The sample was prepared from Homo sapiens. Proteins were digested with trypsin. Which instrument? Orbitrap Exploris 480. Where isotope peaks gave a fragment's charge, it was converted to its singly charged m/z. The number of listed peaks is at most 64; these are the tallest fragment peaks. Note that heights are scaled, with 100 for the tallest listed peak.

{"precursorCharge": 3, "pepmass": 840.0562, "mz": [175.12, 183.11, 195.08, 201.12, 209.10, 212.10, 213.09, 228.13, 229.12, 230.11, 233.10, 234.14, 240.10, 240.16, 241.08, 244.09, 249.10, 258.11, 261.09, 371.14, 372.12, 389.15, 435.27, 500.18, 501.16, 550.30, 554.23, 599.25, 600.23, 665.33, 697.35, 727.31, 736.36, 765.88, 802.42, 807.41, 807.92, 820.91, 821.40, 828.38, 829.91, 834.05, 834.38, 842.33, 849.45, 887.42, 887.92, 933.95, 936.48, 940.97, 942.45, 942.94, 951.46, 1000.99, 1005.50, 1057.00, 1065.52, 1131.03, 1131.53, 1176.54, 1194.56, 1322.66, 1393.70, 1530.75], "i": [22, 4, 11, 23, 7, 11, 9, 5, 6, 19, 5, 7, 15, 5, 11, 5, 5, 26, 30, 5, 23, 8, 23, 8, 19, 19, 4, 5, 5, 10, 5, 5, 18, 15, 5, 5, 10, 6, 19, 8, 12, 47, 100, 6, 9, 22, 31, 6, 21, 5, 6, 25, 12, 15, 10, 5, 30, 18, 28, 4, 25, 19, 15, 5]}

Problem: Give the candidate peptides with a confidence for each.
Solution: {"QEMEVQN(deam)QHAKEESLADDLFR": "high"}

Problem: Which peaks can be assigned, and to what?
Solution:
- 175.12: y(1)
- 183.11: internal-SL-H2O
- 201.12: internal-SL
- 209.10: internal-HA
- 228.13: internal-VQ
- 229.12: internal-EV
- 230.11: a(2)
- 233.10: internal-EM-CO
- 240.10: b(2)-H2O
- 241.08: b(2)-NH3
- 244.09: internal-QN(deam)
- 258.11: b(2)
- 261.09: internal-EM
- 371.14: b(3)-H2O
- 372.12: b(3)-NH3
- 389.15: b(3)
- 435.27: y(3)
- 500.18: b(4)-H2O
- 501.16: b(4)-NH3
- 550.30: y(4)
- 554.23: b(9)-H2O++
- 599.25: b(5)-H2O
- 600.23: b(5)-NH3
- 665.33: y(5)
- 697.35: y(12)++
- 736.36: y(6)
- 765.88: y(13)++
- 820.91: y(14)-H2O++
- 821.40: y(14)-NH3++
- 829.91: y(14)++
- 834.05: parent-H2O+++
- 834.38: parent-NH3+++
- 842.33: b(7)-H2O
- 849.45: y(7)
- 887.42: y(15)++
- 887.92: y(15)++ iso1
- 936.48: y(8)
- 942.45: y(16)-H2O++
- 942.94: y(16)-NH3++
- 951.46: y(16)++
- 1000.99: y(17)++
- 1057.00: y(18)-NH3++
- 1065.52: y(9)
- 1131.03: y(19)++
- 1131.53: y(19)++ iso1
- 1176.54: y(10)-H2O
- 1194.56: y(10)
- 1322.66: y(11)
- 1393.70: y(12)
- 1530.75: y(13)

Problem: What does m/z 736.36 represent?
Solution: mz=736.36; ion=y(6); description=the last 6 residues (ADDLFR), charge 1+

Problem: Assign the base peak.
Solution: m/z 834.38 represents parent-NH3+++, namely the whole peptide after loss of ammonia.

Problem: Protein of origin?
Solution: Nibrin (NBN, O60934), residues 725 to 745.

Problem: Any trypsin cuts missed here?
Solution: Cleavage was missed after K11, for a total of 1.